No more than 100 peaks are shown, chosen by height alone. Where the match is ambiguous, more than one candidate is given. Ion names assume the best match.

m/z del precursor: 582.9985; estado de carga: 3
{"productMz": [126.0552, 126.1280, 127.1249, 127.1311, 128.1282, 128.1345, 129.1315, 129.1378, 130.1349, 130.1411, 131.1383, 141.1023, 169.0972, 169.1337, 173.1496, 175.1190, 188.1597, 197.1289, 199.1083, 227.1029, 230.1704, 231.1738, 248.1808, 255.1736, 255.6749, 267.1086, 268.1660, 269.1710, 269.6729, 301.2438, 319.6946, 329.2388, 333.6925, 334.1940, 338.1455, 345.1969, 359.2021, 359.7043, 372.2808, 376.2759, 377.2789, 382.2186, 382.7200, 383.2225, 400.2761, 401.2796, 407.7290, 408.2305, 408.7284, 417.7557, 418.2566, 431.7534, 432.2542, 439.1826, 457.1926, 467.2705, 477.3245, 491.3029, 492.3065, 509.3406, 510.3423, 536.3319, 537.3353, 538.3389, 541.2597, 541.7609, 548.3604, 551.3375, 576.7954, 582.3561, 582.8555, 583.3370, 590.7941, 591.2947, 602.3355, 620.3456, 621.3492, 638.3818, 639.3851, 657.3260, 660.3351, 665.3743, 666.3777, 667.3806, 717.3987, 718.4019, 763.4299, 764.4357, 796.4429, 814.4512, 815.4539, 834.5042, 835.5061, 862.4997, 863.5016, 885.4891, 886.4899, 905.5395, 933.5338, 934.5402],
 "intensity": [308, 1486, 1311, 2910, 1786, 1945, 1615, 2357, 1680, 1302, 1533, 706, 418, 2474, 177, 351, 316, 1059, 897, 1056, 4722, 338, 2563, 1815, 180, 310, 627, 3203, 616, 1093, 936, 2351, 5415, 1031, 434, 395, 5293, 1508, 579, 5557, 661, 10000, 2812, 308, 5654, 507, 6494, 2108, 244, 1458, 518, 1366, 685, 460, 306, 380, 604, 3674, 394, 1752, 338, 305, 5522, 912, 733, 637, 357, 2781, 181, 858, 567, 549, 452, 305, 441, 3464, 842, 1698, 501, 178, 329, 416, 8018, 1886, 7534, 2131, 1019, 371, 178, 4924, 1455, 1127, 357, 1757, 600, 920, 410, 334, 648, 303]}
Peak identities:
376.2759  y1
491.3029  y2
620.3456  y3
717.3987  y4
359.2021  y4 2+
814.4512  y5
407.7290  y5 2+
885.4891  y6
329.2388  b1
400.2761  b2
537.3353  b3
269.1710  b3 2+
666.3777  b4
333.6925  b4 2+
763.4299  b5
382.2186  b5 2+
862.4997  b6
431.7534  b6 2+
933.5338  b7
467.2705  b7 2+
602.3355  y3-H2O
796.4429  y5-H2O
301.2438  a1
372.2808  a2
509.3406  a3
638.3818  a4
834.5042  a6
905.5395  a7
141.1023  AP-CO internal
169.0972  AP internal
169.1337  PV-CO internal
197.1289  PV internal
199.1083  EP-CO internal
227.1029  EP internal
267.1086  HE internal
268.1660  PVA internal
338.1455  AHE internal
439.1826  PPED internal
230.1704  cleaved tag
126.1280  reporter ion
127.1249  reporter ion
127.1311  reporter ion
128.1282  reporter ion
128.1345  reporter ion
129.1315  reporter ion
129.1378  reporter ion
130.1349  reporter ion
130.1411  reporter ion
131.1383  reporter ion
231.1738  cleaved tag isotope
269.6729  b3 2+ isotope
334.1940  b4 2+ isotope
359.7043  y4 2+ isotope
377.2789  y1 isotope
382.7200  b5 2+ isotope
383.2225  b5 2+ 2nd isotope
401.2796  b2 isotope
408.2305  y5 2+ isotope
408.7284  y5 2+ 2nd isotope
432.2542  b6 2+ isotope
492.3065  y2 isotope
510.3423  a3 isotope
538.3389  b3 isotope
621.3492  y3 isotope
639.3851  a4 isotope
667.3806  b4 isotope
718.4019  y4 isotope
764.4357  b5 isotope
815.4539  y5 isotope
835.5061  a6 isotope
863.5016  b6 isotope
886.4899  y6 isotope
934.5402  b7 isotope
Suggested sequence: [TMT6plex]-VAHEPVAPPEDK[TMT6plex]
How sure: confident
Close rivals: n/a
Modifications: a TMT 6/10/11-plex tag on the N-terminus and a TMT 6/10/11-plex tag on K12
Elemental formula: C73[13C]8H129N17[15N]2O23
Calculated monoisotopic mass: 1745.9718 Da
Mass error: +1.1 ppm
Cleavages seen: 11 of 11
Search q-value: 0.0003
Species: Homo sapiens
Observed mass: 1745.974 Da

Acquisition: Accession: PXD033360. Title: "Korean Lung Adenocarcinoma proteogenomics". Sample origin: Homo sapiens. Conditions of this sample: material: lung tissue; clinical group: never-smoker lung adenocarcinoma without EGFR or ALK alteration; extract: tryptic peptides, high-pH reversed-phase fraction, global proteome; fraction: 23. Protein cleavage by trypsin. The peptide ions were fragmented by HCD; the mass spectrometer was Q Exactive.